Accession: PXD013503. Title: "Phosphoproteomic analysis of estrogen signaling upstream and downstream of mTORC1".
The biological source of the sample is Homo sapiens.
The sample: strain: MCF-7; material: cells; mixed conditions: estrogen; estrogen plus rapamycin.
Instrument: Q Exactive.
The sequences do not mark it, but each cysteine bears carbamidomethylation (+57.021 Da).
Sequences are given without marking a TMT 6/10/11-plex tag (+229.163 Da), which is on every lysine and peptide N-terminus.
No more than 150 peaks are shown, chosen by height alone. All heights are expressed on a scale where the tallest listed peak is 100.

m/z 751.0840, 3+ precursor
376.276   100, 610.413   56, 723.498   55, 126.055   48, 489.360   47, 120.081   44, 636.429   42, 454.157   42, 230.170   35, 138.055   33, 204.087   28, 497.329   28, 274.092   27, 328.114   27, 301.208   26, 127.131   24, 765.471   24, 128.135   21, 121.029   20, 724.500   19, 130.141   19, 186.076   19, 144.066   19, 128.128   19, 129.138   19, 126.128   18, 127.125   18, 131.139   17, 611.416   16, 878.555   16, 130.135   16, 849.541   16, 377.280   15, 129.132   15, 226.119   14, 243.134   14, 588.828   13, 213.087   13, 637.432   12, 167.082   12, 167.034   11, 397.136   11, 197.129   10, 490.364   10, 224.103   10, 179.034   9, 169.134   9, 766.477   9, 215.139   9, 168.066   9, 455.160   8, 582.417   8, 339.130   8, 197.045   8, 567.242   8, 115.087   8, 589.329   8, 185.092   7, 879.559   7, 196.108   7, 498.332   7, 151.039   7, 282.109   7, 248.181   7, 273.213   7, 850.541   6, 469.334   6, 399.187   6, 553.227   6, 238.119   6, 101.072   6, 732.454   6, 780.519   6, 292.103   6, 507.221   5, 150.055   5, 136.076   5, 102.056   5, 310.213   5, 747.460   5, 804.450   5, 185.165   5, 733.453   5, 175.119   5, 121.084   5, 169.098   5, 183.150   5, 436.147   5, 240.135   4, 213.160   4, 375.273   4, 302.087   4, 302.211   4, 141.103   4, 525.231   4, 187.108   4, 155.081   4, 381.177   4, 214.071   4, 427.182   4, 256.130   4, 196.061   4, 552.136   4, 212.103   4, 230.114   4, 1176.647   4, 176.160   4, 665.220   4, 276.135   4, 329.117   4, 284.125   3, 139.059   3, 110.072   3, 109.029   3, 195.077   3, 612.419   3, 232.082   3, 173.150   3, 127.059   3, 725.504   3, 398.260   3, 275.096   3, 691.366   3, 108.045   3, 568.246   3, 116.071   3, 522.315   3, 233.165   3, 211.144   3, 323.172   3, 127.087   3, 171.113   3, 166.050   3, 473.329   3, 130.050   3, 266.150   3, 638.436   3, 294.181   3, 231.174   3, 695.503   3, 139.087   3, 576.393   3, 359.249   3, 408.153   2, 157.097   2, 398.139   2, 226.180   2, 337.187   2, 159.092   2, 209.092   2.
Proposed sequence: APVILGS[Phospho]PDDVLEFLK, 0.99
Mods: phosphorylation on S7
Chemical formula: C96[13C]8H170N19[15N]2O31P
Explained intensity: 60%
Organism: Homo sapiens
Precursor neutral mass: 2250.230 Da
Order not shown by the fragments: S7-V11
Assigned peaks: y1 at 376.276 | y2 at 489.360 | y3 at 636.429 | y4 at 765.471 | y5 at 878.555 | b1 at 301.208 | b2 at 398.260 | b3 at 497.329 | b4 at 610.413 | b5 at 723.498 | b6 at 780.519 | y1-NH3 at 359.249 | y4-H2O at 747.460 | b7-H3PO4 at 849.541 | b10-H3PO4 at 1176.647 | a1 at 273.213 | a3 at 469.334 | a4 at 582.417 | a5 at 695.503 | internal PV-CO at 169.134 | internal LG at 171.113 | internal PD-CO at 185.092 | internal VI-CO at 185.165 | internal PV at 197.129 | internal PD at 213.087 | internal VI at 213.160 | internal LE-CO at 215.139 | internal LE at 243.134 | internal PVI at 310.213 | internal PDD at 328.114 | internal PDDV at 427.182 | imm(E) at 102.056 | imm(F) at 120.081 | cleaved tag at 230.170 | reporter ion at 126.128 | reporter ion at 127.125 | reporter ion at 127.131 | reporter ion at 128.128 | reporter ion at 128.135 | reporter ion at 129.132 | reporter ion at 129.138 | reporter ion at 130.135 | reporter ion at 130.141 | reporter ion at 131.139 | imm(F) iso1 at 121.084 | cleaved tag iso1 at 231.174 | b1 iso1 at 302.211 | internal PDD iso1 at 329.117 | y1 iso1 at 377.280 | y2 iso1 at 490.364 | b3 iso1 at 498.332 | b4 iso1 at 611.416 | b4 iso2 at 612.419 | y3 iso1 at 637.432 | y3 iso2 at 638.436 | b5 iso1 at 724.500 | b5 iso2 at 725.504 | y4 iso1 at 766.477 | b7-H3PO4 iso1 at 850.541 | y5 iso1 at 879.559